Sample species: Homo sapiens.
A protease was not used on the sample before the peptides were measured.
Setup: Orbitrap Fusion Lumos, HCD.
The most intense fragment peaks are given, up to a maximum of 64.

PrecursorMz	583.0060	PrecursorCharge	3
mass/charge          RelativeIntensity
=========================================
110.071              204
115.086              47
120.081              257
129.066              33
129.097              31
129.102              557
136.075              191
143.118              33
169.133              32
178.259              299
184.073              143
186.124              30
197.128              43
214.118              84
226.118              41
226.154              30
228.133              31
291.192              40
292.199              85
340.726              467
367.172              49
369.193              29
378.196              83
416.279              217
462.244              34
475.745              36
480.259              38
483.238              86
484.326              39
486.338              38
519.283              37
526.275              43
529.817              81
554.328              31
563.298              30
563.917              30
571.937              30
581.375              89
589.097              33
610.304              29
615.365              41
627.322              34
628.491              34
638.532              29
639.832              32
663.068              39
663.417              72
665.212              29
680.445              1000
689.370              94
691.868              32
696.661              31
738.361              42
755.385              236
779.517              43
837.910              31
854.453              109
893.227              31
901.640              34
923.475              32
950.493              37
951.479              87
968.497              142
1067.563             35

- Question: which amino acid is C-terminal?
  V = valine.

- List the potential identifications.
  QTHIFQVNVPPVIRV (confidence 99%)

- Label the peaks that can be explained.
  y6 680.445 | y6++ 340.726 | imm(F) 120.081 | b6 755.385 | imm(H) 110.071 | b8 968.497 | b7 854.453 | b8-NH3 951.479 | y5++ 292.199 | int. VN 214.118 | b6++ 378.196 | y6-NH3 663.417 | b3 367.172 | y7 779.517 | int. HIFQ 526.275 | int. VP 197.128 | b6-NH3 738.361 | y4 486.338 | b4 480.259 | b8-H2O 950.493 | b8-H2O++ 475.745 | b9 1067.563 | b5 627.322 | b4-H2O 462.244 | int. VP-CO 169.133 | int. QV 228.133 | int. VN-CO 186.124 | b5-NH3 610.304 | b6-H2O++ 369.193

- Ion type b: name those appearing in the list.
  b3, b4, b5, b6, b7, b8 and b9.